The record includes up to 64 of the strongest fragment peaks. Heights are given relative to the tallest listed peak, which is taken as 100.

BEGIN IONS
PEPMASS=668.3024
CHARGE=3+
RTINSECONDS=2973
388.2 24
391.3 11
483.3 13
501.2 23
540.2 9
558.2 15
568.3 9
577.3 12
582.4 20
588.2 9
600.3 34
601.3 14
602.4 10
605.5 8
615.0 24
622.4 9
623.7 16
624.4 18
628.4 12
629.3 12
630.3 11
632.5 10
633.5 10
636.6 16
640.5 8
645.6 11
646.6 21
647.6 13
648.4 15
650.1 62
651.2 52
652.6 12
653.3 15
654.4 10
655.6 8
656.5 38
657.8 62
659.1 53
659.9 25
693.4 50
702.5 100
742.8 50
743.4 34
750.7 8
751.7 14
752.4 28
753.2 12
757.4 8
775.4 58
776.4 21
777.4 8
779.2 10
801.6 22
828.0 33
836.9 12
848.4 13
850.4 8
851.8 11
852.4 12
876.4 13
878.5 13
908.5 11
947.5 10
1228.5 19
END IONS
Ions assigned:
y3 +SER 391.3
y4 +W 577.3
y6 +PT 775.4
y7 +T 876.4
y12++ 702.5
y15++ +GIV 836.9
b5 388.2
b6 +I 501.2
b7 +V 600.3
b13 1228.5
b13++ 615.0
b17++ 850.4
y11-H2O++ 657.8
y12-H2O++ 693.4
b8-H2O 653.3
b13-H2O++ 605.5
b7 13C 601.3
y6 13C 776.4
Top candidate: SDGAGIVAPDDETPTWSER
Certainty: probable
Calculated mass: 2001.8916 Da | Matched intensity: 38% | Protein: Cytochrome bc complex cytochrome b subunit (FQA18_17560, A0A558G192) | Position in protein: 13-31 | Precursor neutral mass: 2001.885 Da

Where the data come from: The origin of the sample is Haloferax volcanii. Sample details: strain: H66; genotype: wild type; material: cells; extract: cytosolic fraction; medium: Hv-Ca medium with uracil; time: exponential phase (OD650 0.6-0.74). Proteolytic enzyme: trypsin. Peptides were fragmented with CID and the spectra were recorded on LTQ Orbitrap Velos. Fragments were measured at unit resolution, so match them within 0.5 m/z.